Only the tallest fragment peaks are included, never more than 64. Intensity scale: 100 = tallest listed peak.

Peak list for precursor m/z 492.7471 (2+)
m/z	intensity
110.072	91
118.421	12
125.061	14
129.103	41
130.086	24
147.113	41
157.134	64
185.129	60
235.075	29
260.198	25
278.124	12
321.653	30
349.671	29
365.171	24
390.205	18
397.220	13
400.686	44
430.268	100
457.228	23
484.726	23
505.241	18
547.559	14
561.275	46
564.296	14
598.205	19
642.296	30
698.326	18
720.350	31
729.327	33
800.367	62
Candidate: ALASHDAGSR (prob. 99%)
Molecular formula: C39H65N15O15
Monoisotopic mass: 983.4785 Da
Precursor error: +1.2 ppm
Intensity explained: 50%
Cleavages seen: 6 of 9
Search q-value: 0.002
Observed mass: 983.480 Da
Annotation:
110.072,imm(H)
157.134,a2
185.129,b2
321.653,y6++
365.171,y7++
390.205,y4
400.686,y8++
457.228,y9++
505.241,y5
642.296,y6
729.327,y7
800.367,y8

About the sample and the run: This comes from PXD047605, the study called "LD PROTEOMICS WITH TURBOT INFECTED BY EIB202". Taxonomy: Scophthalmus maximus. Experimental condition: material: liver lipid droplets; time: 48 hours post-injection; treatment: PBS injection (control). Peptides were produced with trypsin as the protease. Data were collected with HCD fragmentation on Q Exactive HF.